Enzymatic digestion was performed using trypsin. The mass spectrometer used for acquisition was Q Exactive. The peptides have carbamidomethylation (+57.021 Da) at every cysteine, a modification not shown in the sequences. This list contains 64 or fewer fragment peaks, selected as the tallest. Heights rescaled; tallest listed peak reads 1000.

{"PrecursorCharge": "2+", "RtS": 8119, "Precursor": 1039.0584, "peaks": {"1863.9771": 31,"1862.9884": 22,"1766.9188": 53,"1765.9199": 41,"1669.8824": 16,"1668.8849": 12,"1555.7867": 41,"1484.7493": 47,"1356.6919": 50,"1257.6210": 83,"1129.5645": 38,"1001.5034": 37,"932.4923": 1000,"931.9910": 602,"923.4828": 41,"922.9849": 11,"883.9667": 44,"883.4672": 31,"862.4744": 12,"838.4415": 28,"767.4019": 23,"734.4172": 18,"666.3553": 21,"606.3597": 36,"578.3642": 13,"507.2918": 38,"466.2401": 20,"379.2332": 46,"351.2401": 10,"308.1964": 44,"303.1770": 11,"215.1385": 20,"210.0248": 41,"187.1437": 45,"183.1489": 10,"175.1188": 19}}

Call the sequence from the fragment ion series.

Given a precursor m/z of 1039.0584 and a charge of 2+, the neutral mass equals 2076.102 Da.

y fragments, read from the C-terminus, starting with one water and one proton (19.018):
y1 175.1188: +156.1010 = R
y2 303.1770: +128.0582 = Q
y3 466.2401: +163.0631 = Y
y5 666.3553: +200.1152 = a gap consistent with L/I + S, or T + V
y6 767.4019: +101.0466 = T
y7 838.4415: +71.0396 = A
y8 1001.5034: +163.0619 = Y
y9 1129.5645: +128.0611 = Q
y10 1257.6210: +128.0565 = Q
y11 1356.6919: +99.0709 = V
y12 1484.7493: +128.0574 = Q
y13 1555.7867: +71.0374 = A
y15 1765.9199: +210.1332 = a gap consistent with L/I + P
y16 1862.9884: +97.0685 = P
Remaining mass between the last y ion and MH+: 214.12 = a gap consistent with L/I + T

These steps get as far as <214.12>P<210.1332>AQVQQYAT<200.1152>YQR, leaving the gaps open.

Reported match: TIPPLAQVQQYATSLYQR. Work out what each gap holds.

TI weighs 214.132, for the gap of 214.12.
PL weighs 210.137, for the gap of 210.1332.
SL weighs 200.116, for the gap of 200.1152.
Peptide mass: 2076.100 Da (calculated).

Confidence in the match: very high, 99%
Labelled peaks:
mz,ion
175.1188,y1
187.1437,a2
215.1385,b2
303.1770,y2
308.1964,internal IPP
379.2332,internal PPLA
466.2401,y3
507.2918,internal PPLAQ
606.3597,internal PPLAQV
666.3553,y5
767.4019,y6
838.4415,y7
883.4672,y15(2+)
883.9667,y15(2+) iso1
922.9849,y16-H2O(2+)
923.4828,y16-NH3(2+)
931.9910,y16(2+)
932.4923,y16(2+) iso1
1001.5034,y8
1129.5645,y9
1257.6210,y10
1356.6919,y11
1484.7493,y12
1555.7867,y13
1765.9199,y15
1766.9188,y15 iso1
1862.9884,y16
1863.9771,y16 iso1